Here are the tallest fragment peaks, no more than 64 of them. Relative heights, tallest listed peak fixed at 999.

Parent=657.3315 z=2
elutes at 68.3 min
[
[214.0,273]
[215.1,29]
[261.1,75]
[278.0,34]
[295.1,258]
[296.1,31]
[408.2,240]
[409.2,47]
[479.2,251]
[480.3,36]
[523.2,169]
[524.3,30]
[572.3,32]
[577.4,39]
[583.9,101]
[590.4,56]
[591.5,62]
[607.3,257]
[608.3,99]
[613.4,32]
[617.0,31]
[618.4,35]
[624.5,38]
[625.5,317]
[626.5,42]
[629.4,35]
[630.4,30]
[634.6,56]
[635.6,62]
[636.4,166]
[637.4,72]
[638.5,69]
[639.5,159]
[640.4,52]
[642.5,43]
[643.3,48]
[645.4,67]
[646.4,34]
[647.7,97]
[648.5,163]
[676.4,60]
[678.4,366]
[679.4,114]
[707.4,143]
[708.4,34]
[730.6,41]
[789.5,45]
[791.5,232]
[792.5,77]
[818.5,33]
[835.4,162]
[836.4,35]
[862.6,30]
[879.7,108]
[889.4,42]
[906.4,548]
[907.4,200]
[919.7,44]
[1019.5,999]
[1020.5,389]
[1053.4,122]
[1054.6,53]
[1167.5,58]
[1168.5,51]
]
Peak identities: 261.1 y2 +NK; 479.2 y4 +AF; 607.3 y5 +Q; 678.4 y6 +A; 791.5 y7 +L; 906.4 y8 +D; 1019.5 y9 +L; 583.9 y10++ +M(ox); 295.1 b2 +FM(ox); 523.2 b4 +LD; 636.4 b5 +L; 707.4 b6 +A; 835.4 b7 +Q; 1053.4 b9 +AF; 1167.5 b10 +N; 590.4 y5-NH3; 618.4 b5-H2O; 408.2 b3 or y3; 648.5 precursor-H2O++; 480.3 y4 isotope; 524.3 b4 isotope; 608.3 y5 isotope; 637.4 b5 isotope; 679.4 y6 isotope; 708.4 b6 isotope; 792.5 y7 isotope; 836.4 b7 isotope; 907.4 y8 isotope; 1020.5 y9 isotope; 1054.6 b9 isotope; 1168.5 b10 isotope
Call: FM(ox)LDLAQAFNK
How sure: 0.99
PTMs: oxidation on M2
Calculated mass: 1312.6486 Da
Mass error: -0.1 ppm
Matched intensity: 72%
Backbone bonds with an ion: 9 of 10
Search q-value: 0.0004
Protein: Arginine--tRNA ligase (argS, Q189Q7)
Organism: Clostridioides difficile

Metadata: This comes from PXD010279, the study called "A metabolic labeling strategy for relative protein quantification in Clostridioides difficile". Origin (species): Clostridioides difficile 630. Sample conditions: strain: 630Δerm; material: cells; extract: cytosolic protein fraction; medium: brain heart infusion (BHI) complex medium; time: early stationary phase; internal standard: 15N-labelled cells grown on 15N-CDCM. Proteins were cut into peptides with trypsin. Fragmentation was carried out by CID, with LTQ Orbitrap Velos as the instrument. MS2 resolution: low (0.5 m/z tolerance).